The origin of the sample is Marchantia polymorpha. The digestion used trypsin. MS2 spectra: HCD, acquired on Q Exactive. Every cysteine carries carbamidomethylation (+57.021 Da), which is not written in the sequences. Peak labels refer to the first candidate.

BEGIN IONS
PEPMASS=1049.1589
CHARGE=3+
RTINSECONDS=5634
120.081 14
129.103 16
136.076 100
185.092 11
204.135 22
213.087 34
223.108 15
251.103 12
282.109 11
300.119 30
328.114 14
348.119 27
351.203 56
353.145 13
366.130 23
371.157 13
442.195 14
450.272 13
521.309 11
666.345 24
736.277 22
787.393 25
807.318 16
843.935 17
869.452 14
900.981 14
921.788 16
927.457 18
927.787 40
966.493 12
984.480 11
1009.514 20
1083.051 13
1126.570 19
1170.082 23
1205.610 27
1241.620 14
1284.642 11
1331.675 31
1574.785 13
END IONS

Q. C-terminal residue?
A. It is lysine (K).

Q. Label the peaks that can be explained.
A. {"120.081": "imm(F)", "129.103": "y1-18", "136.076": "imm(Y)", "185.092": "DP-28 internal", "204.135": "y2", "213.087": "DP internal", "223.108": "a2", "251.103": "b2", "282.109": "SDP-18 internal", "300.119": "SDP internal", "328.114": "DPD internal", "348.119": "b3-18", "351.203": "y3", "366.130": "b3", "371.157": "PDSA internal", "442.195": "PDSAA internal", "450.272": "y4", "521.309": "y5", "666.345": "y12^2+", "736.277": "b7", "787.393": "y15^2+", "807.318": "b8", "843.935": "y16^2+", "869.452": "y8", "927.457": "y27^3+", "927.787": "y27^3+ 13C", "984.480": "y9", "1009.514": "y19^2+", "1083.051": "y20^2+", "1126.570": "y21^2+", "1170.082": "y22^2+", "1205.610": "y23^2+", "1284.642": "y25^2+", "1331.675": "y12"}

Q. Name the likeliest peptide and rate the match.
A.
1) YSDPDSAASSFSMLLGNAPHLDGQYAVFGK, 0.99